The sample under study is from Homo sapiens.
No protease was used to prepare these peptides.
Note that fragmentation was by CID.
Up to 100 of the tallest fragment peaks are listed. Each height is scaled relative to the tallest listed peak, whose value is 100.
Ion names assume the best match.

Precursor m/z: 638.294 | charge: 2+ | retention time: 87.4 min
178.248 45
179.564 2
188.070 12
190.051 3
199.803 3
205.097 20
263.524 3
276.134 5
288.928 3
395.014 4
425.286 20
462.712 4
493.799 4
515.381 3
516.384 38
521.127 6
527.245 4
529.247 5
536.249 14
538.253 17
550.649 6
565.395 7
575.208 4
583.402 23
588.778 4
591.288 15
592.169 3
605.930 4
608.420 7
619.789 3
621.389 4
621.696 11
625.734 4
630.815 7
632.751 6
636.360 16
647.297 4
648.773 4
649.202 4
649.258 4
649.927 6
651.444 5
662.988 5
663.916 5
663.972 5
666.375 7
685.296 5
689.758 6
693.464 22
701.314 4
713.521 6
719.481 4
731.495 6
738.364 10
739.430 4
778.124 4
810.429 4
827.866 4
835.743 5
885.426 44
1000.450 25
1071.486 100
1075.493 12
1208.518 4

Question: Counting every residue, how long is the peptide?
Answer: It has 10 residues.

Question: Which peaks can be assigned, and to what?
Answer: 1071.486 b9, 885.426 b7, 1000.450 b8, 205.097 y1, 538.253 y8++, 591.288 b5, 536.249 b9++, 1075.493 y8, 276.134 y2, 685.296 y5, 529.247 y8-H2O++, 527.245 b9-H2O++

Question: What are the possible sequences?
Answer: AEFSRFFDAW (99%)

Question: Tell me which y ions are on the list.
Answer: y1, y2, y5 and y8.

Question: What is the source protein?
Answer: Uncharacterized protein ZSWIM9 (ZSWIM9, Q86XI8), residues 28 to 37.

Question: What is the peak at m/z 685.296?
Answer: m/z 685.296 is due to y5, that is, the last 5 residues (FFDAW), charge 1+.

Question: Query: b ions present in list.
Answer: b5, b7, b8 and b9.